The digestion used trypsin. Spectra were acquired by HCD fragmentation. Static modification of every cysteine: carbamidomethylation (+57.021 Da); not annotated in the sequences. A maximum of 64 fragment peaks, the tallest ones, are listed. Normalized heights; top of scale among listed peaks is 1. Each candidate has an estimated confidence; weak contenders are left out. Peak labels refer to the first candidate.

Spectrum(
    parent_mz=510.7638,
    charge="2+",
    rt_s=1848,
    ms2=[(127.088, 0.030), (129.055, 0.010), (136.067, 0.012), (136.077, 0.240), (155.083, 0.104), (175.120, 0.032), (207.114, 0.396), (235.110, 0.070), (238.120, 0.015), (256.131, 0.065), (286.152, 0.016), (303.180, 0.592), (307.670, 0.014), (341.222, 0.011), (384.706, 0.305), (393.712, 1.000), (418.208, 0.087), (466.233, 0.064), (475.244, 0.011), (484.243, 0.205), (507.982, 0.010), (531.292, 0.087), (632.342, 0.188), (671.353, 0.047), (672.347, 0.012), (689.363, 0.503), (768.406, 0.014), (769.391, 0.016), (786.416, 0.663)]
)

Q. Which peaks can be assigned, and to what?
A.
  127.09 PG-CO internal
  136.08 imm Y
  155.08 PG internal
  175.12 y1
  207.11 a2
  235.11 b2
  238.12 PGT-H2O internal
  256.13 PGT internal
  286.15 y2-NH3
  303.18 y2
  307.67 y5-H2O^2
  384.71 y7-H2O^2
  393.71 y7^2
  418.21 y3
  475.24 y8^2
  484.24 PGTID internal
  531.29 y4
  632.34 y5
  671.35 y6-H2O
  689.36 y6
  768.41 y7-H2O
  769.39 y7-NH3
  786.42 y7

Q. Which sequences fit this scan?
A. AYPGTIDQR
Chance of being right: 99%

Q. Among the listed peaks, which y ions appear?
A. y1, y2, y3, y4, y5, y6, y7 and y8.

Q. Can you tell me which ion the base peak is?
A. The ion y7^2 gives the peak at m/z 393.712; it corresponds to the last 7 residues (PGTIDQR), charge 2+.